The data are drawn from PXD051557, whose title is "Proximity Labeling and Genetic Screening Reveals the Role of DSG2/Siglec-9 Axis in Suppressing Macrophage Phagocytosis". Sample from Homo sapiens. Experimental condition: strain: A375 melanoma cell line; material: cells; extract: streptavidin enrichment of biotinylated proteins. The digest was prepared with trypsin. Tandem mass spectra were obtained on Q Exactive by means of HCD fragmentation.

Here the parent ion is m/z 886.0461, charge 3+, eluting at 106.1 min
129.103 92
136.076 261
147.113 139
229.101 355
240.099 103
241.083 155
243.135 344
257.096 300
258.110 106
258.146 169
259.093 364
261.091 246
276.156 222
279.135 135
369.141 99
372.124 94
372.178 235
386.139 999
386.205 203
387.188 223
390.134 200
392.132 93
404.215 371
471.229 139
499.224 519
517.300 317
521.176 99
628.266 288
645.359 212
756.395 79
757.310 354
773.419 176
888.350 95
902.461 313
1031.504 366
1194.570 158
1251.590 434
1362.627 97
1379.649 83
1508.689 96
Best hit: C[+39.9949]LELEEMMEEQGYEEQQIQEK
Certainty: 0.75
Neutral mass: 2655.116 Da
Assignments: b3 386.14 | b4 499.22 | y10 1251.59 | y3 404.22 | y8 1031.50 | int. EE 259.09 | a2 229.10 | b6 757.31 | int. LE 243.14 | y4 517.30 | y7 902.46 | b2 257.10 | b5 628.27 | imm(Y) 136.08 | int. EM 261.09 | int. ELE 372.18 | y3-NH3 387.19 | y2 276.16 | y5 645.36 | y3-H2O 386.21 | int. EEM 390.13 | y6 773.42 | y2-H2O 258.15 | y9 1194.57 | int. EE-H2O 241.08 | a4 471.23 | y1 147.11 | int. EQ 258.11 | int. EQ-H2O 240.10 | int. EEMM 521.18 | y11-NH3 1362.63 | y12 1508.69 | b7 888.35 | int. EEM-H2O 372.12 | int. EMM 392.13 | y1-H2O 129.10 | y11 1379.65 | y6-NH3 756.40